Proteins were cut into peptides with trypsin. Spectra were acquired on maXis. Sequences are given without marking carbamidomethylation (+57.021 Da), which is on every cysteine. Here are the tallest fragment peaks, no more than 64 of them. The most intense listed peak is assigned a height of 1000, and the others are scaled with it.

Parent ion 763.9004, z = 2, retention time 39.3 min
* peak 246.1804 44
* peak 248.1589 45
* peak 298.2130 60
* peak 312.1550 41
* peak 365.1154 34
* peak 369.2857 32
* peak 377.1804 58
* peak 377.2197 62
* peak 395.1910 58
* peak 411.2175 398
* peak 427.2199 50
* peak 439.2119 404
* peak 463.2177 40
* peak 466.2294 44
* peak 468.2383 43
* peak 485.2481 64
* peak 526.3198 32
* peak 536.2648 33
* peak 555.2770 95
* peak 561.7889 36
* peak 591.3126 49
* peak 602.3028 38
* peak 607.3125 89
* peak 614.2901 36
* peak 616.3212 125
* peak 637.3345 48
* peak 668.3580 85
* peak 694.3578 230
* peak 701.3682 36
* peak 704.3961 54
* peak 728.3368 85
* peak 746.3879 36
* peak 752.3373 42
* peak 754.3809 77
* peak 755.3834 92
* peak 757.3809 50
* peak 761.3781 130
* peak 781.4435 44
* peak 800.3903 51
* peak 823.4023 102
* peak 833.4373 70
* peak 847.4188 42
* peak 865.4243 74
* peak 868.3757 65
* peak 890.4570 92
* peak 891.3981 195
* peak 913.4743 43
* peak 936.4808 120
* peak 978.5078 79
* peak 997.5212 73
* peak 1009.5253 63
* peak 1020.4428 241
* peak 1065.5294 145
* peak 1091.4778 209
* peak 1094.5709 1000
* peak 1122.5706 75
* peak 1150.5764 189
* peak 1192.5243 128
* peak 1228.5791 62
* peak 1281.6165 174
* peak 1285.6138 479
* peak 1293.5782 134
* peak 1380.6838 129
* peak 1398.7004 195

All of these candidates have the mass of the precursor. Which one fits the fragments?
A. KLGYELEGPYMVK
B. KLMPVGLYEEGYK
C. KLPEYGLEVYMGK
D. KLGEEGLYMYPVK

The answer is A, KLGYELEGPYMVK.

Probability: 99%
Ions assigned:
| m/z | ion |
|---|---|
| 1285.6138 | y11 |
| 694.3578 | y6 |
| 1398.7004 | y12 |
| 1150.5764 | b10 |
| 1281.6165 | b11 |
| 1065.5294 | y9 |
| 1380.6838 | b12 |
| 936.4808 | y8 |
| 823.4023 | y7 |
| 755.3834 | precursor-NH3 2+ |
| 890.4570 | b8 |
| 833.4373 | b7 |
| 485.2481 | b9-H2O 2+ |
| 1228.5791 | y10 |
| 377.2197 | y3 |
| 704.3961 | b6 |
| 591.3126 | b5 |
| 637.3345 | y5 |
| 246.1804 | y2 |
| 463.2177 | int. LGYE |